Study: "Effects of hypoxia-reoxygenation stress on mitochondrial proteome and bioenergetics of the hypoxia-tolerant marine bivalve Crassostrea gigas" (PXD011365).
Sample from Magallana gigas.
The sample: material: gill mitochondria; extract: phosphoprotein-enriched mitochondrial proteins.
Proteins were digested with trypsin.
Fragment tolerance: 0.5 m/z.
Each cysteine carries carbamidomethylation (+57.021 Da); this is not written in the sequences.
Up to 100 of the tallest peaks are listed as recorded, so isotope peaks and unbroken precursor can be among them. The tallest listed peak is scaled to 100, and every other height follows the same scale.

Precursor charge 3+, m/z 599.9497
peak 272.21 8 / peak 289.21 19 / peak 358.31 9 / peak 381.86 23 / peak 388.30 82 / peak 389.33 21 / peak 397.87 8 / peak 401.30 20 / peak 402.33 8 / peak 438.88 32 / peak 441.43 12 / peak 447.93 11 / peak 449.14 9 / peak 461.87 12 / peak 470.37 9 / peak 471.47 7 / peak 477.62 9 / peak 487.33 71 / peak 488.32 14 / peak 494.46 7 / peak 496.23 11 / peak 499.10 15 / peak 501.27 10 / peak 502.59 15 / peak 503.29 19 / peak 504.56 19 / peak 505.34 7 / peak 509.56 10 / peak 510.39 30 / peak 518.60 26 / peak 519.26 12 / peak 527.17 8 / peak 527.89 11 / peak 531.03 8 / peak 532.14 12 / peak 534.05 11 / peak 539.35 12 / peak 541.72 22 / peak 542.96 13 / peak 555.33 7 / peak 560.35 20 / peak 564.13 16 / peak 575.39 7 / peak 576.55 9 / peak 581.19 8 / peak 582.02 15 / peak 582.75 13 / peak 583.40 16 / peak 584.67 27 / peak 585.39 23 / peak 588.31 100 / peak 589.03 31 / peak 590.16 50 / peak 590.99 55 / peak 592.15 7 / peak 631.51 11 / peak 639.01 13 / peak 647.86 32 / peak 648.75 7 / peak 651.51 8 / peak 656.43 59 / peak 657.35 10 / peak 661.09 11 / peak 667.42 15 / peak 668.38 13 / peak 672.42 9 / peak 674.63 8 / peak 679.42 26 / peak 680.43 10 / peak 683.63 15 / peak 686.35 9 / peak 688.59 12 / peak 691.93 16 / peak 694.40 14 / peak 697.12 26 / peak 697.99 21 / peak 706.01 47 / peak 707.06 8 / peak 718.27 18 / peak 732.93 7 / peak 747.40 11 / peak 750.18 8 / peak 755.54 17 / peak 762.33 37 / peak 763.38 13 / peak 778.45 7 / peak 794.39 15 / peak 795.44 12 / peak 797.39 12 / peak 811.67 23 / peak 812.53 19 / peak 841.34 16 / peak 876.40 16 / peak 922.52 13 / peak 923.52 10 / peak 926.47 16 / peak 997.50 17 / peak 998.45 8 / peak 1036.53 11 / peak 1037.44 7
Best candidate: WLHEIDQNCDVVNR
How sure: high
Explained intensity: 32% | Backbone bonds with an ion: 8 of 13 | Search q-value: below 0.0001 | Protein match: Ras-related protein Rab-35 (A0A8W8KBX5) | Location: 102-115 | Taxon: Magallana gigas
Fragment assignments: 272.21 = a2 or y2-NH3 | 289.21 = y2 | 388.30 = y3 | 389.33 = y3 iso1 | 397.87 = b6++ | 438.88 = y7++ | 461.87 = b7++ | 487.33 = y4 | 488.32 = y4 iso1 | 560.35 = y9++ | 656.43 = b10++ | 679.42 = b5 | 680.43 = b5 iso1 | 706.01 = b11++ | 750.18 = y12++ | 755.54 = b12++ | 762.33 = y6 | 763.38 = y6 iso1 | 794.39 = b6 | 876.40 = y7 | 922.52 = b7 | 923.52 = b7 iso1 | 1036.53 = b8 | 1037.44 = b8 iso1